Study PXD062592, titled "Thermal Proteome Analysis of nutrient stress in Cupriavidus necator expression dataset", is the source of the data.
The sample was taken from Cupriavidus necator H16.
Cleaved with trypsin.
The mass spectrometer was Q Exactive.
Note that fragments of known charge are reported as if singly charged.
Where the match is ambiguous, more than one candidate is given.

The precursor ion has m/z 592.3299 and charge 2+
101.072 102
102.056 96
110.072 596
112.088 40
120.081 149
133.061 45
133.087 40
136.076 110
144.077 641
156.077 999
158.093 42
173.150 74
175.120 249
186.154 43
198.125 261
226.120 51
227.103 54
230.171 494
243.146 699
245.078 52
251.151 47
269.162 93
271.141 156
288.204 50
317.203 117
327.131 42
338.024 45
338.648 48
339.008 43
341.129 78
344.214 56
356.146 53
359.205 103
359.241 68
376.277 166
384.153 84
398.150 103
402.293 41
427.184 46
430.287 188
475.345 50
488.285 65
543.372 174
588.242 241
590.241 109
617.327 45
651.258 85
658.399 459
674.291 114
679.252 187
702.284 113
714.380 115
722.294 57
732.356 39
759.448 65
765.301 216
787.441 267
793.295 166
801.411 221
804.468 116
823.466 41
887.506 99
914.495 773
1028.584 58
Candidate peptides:
1) (+229.16)-SLIDEQLH [65%]
2) (+229.16)-SLLDEQLH [35%]
These differ only by I and L, which have the same mass.
Neutral mass: 1182.645 Da
Marked peaks under the best match:
- 101.072: Imm-Q
- 102.056: Imm-E
- 110.072: Imm-H
- 156.077: y_1
- 230.171: cleaved tag
- 251.151: y_2-H2O
- 269.162: y_2
- 317.203: b_1
- 402.293: a_2
- 430.287: b_2
- 543.372: b_3
- 658.399: b_4
- 759.448: a_5
- 787.441: b_5
- 1028.584: b_7